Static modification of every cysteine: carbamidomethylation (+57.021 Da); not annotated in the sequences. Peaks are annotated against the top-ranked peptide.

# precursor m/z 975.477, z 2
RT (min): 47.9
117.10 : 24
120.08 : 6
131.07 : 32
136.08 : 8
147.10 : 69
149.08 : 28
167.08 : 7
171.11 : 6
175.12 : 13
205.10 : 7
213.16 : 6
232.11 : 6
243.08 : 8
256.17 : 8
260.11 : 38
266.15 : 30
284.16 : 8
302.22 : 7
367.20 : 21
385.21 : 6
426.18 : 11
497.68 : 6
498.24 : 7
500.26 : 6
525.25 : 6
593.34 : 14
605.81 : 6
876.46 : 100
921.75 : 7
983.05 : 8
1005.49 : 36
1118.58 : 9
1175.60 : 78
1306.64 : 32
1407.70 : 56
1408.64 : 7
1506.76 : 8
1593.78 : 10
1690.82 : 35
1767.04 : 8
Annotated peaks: 175.12 is y1 +R, 593.34 is y5, 876.46 is y8 +PGE, 1005.49 is y9 +E, 1118.58 is y10 +L, 1175.60 is y11 +G, 1306.64 is y12 +M, 1407.70 is y13 +T, 1506.76 is y14 +V, 1593.78 is y15 +S, 1690.82 is y16 +P, 260.11 is b2 +VC, 426.18 is b4-H2O, 525.25 is b5-H2O, 232.11 is a2, 171.11 is GL internal, 266.15 is PSV-H2O internal, 284.16 is PSV internal, 120.08 is immonium F
Possible sequences:
1) VCPSVTMGLEPGEAFTVR, probability 99%
Modified residues: only the fixed ones
Elemental formula: C84H136N22O27S2

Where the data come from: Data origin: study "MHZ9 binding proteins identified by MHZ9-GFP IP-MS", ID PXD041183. The sample was taken from Oryza sativa. The study identifies proteins that bind the rice protein MHZ9 by immunoprecipitation and mass spectrometry. Ethylene-treated etiolated seedlings expressing GFP-MHZ9 were to be compared with wild-type seedlings as negative control. Conditions of this sample: material: etiolated seedlings; treatment: ethylene; dose: 10 μL/L; time: 8 h ethylene, 2-day-old seedlings; extract: GFP-Trap immunoprecipitation. The peptides come from proteins digested with trypsin. Note that the instrument was Q Exactive.